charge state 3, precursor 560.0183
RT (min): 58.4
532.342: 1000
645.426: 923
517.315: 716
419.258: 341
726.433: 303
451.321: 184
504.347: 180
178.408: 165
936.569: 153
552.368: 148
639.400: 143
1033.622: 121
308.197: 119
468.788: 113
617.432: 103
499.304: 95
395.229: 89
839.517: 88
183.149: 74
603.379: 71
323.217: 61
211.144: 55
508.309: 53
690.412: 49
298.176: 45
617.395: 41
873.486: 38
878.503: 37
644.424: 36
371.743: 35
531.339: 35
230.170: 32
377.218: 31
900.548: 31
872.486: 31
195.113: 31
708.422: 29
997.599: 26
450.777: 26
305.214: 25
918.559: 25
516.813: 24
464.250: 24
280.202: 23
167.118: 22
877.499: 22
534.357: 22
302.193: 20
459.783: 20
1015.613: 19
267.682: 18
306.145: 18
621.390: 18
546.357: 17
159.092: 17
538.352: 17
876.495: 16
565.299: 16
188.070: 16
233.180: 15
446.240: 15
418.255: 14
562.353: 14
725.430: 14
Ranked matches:
1. (+304.21)-NIIPPLSSTK(+304.21)	0.99
Calculated mass: 1677.0322 Da
Error: +0.5 ppm
Bonds covered: 8 of 9
From protein: ATP-dependent (S)-NAD(P)H-hydrate dehydratase (NAXD, Q8IW45)
Protein positions: 59-68
Species: Homo sapiens
Stretches of unproven order: P5-L6
Explained peaks:
* 532.342 = b2
* 645.426 = b3
* 517.315 = y7++
* 419.258 = b1
* 726.433 = y4
* 451.321 = y1
* 504.347 = a2
* 936.569 = y6
* 552.368 = y2
* 639.400 = y3
* 1033.622 = y7
* 308.197 = internal-IPP
* 468.788 = y6++
* 617.432 = a3
* 395.229 = internal-PPLS
* 183.149 = internal-IP-CO
* 211.144 = internal-IP
* 508.309 = y7-H2O++
* 298.176 = internal-PLS
* 195.113 = internal-PP
* 708.422 = y4-H2O
* 305.214 = cleaved tag
* 918.559 = y6-H2O
* 167.118 = internal-PP-CO
* 534.357 = y2-H2O
* 459.783 = y6-H2O++
* 1015.613 = y7-H2O
* 267.682 = y2-H2O++
* 621.390 = y3-H2O

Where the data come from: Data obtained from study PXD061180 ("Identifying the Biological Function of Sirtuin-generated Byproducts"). Species of origin: Homo sapiens. Experimental condition: strain: HCT116; material: cell lysate; extract: soluble fraction after 48-58 °C heat gradient; multiplexed treatments: water control, O-acetyl-ADP-ribose, ADP-ribose, nicotinamide, NAD, AMP (1 mM each). Digest: trypsin. Acquisition: HCD on Orbitrap Fusion Lumos.